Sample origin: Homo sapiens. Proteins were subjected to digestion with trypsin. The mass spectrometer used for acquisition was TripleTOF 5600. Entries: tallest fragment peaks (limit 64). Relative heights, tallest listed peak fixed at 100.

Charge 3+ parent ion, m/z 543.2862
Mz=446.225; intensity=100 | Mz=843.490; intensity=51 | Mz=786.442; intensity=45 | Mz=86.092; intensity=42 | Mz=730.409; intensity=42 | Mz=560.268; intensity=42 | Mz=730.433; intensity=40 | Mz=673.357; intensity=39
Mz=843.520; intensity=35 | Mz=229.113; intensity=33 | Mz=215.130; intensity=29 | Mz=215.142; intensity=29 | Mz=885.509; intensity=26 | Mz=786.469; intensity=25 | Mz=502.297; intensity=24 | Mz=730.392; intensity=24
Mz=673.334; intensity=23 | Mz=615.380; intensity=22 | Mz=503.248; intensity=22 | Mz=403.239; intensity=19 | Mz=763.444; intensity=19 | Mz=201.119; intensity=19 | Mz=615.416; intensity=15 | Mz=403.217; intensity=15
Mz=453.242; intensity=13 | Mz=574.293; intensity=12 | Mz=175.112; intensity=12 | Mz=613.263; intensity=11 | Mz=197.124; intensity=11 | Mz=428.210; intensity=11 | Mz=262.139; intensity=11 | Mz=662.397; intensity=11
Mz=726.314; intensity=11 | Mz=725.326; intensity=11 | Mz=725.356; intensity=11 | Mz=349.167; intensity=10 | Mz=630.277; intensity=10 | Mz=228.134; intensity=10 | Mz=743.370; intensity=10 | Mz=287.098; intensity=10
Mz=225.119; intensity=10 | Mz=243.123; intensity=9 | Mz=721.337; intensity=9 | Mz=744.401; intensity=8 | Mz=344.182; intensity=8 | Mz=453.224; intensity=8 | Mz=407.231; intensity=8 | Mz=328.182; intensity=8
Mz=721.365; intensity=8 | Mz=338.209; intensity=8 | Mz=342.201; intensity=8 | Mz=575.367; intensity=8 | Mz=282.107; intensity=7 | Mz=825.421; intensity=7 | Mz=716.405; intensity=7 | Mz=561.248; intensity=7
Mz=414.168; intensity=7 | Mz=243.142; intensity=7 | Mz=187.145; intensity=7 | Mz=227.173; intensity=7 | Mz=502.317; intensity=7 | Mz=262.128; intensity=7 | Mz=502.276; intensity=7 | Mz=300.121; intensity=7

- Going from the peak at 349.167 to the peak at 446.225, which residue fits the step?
  They sit 97.058 apart, and that matches proline (P) (residue mass 97.053).

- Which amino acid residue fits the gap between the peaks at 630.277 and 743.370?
  The separation is 113.093, consistent with leucine or isoleucine (L/I) at residue mass 113.084.

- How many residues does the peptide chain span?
  Peptide length = 15 residues.

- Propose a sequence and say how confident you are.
  GDNLETLVLLNPSDK
Reliability: almost certain, 99%

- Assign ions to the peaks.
  262.139 (y2), 282.107 (internal PSD-H2O), 287.098 (b3), 300.121 (internal PSD), 344.182 (internal LET), 349.167 (y3), 428.210 (y4-H2O), 446.225 (y4), 560.268 (y5), 630.277 (b6), 673.357 (y6), 725.356 (b7-H2O), 743.370 (b7), 786.442 (y7), 885.509 (y8)

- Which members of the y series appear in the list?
  y2, y3, y4, y5, y6, y7 and y8.

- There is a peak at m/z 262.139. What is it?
  m/z 262.139 is labelled y2, which refers to the last 2 residues (DK), charge 1+.